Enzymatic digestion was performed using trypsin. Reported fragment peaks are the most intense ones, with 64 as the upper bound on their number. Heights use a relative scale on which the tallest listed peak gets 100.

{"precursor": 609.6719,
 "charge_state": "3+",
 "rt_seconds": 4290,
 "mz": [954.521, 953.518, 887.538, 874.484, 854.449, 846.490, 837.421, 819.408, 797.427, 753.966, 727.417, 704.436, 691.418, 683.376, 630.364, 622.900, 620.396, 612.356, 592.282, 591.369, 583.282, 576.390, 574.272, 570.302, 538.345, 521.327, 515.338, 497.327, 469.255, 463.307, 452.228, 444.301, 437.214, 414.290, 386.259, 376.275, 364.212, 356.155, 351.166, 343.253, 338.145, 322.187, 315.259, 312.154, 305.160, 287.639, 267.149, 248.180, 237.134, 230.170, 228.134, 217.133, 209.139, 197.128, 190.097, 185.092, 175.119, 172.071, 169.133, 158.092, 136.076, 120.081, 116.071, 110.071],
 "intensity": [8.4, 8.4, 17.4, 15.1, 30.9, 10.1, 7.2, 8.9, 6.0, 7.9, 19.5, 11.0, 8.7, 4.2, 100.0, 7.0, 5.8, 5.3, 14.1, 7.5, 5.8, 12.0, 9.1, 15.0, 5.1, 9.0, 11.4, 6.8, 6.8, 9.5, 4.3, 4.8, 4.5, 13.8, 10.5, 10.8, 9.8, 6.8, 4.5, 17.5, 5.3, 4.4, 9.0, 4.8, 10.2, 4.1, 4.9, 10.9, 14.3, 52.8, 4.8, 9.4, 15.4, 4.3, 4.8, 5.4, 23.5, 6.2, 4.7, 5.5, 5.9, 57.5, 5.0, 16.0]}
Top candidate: [TMT6plex]-IATDPFVGNLTFFR
Match probability: 0.99
Formula: C84[13C]4H132N19[15N]O22
Precursor error: +0.5 ppm
Matched intensity: 60%
Cleavages seen: 12 of 13
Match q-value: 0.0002
Neutral mass: 1825.994 Da
Stretches of unproven order: N9-L10
Explained peaks:
175.119 → y1
322.187 → y2
469.255 → y3
570.302 → y4
797.427 → y6
854.449 → y7
953.518 → y8
343.253 → b1
414.290 → b2
515.338 → b3
630.364 → b4
727.417 → b5
874.484 → b6
158.092 → y1-NH3
305.160 → y2-NH3
452.228 → y3-NH3
837.421 → y7-NH3
497.327 → b3-H2O
612.356 → b4-H2O
315.259 → a1
846.490 → a6
172.071 → int GN
228.134 → int NL
120.081 → immonium F
230.170 → cleaved tag
954.521 → y8 M+1